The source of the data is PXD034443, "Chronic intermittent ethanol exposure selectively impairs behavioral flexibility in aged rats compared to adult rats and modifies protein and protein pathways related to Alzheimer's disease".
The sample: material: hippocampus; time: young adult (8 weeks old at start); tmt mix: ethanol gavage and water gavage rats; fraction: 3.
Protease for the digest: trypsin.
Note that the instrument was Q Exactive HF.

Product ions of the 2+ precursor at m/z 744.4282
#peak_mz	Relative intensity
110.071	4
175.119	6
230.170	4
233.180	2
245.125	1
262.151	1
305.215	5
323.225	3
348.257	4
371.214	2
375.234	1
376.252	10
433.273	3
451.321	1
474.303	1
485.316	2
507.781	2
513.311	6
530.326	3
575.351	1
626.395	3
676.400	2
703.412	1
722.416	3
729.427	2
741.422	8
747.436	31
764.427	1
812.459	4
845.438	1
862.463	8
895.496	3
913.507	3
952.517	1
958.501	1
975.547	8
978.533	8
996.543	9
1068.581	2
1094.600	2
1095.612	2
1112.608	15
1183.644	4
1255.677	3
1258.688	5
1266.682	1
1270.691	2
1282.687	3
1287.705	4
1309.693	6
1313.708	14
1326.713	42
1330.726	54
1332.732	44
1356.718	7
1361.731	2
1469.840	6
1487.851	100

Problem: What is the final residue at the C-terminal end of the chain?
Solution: R, that is, arginine.

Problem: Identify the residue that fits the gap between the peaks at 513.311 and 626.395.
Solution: Gap: 113.084 | Match: leucine or isoleucine (L/I) | Residue mass: 113.084

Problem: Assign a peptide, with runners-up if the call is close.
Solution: [+304.2071]-AHLDATTVLSR, very strong

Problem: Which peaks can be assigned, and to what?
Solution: 1487.851 prec; 747.436 y7; 1112.608 y10; 376.252 b1; 996.543 b7-H2O; 741.422 b4; 975.547 y9; 862.463 y8; 175.119 y1; 513.311 b2; 305.215 tag ion; 812.459 b5; 110.071 immonium H; 348.257 a1; 895.496 b6-H2O; 913.507 b6; 626.395 b3; 1095.612 b8-H2O; 485.316 a2; 1094.600 y10-H2O; 507.781 b7^2; 676.400 y6; 729.427 y7-H2O; 375.234 y3; 575.351 y5; 474.303 y4; 262.151 y2; 245.125 y2-NH3; 845.438 y8-NH3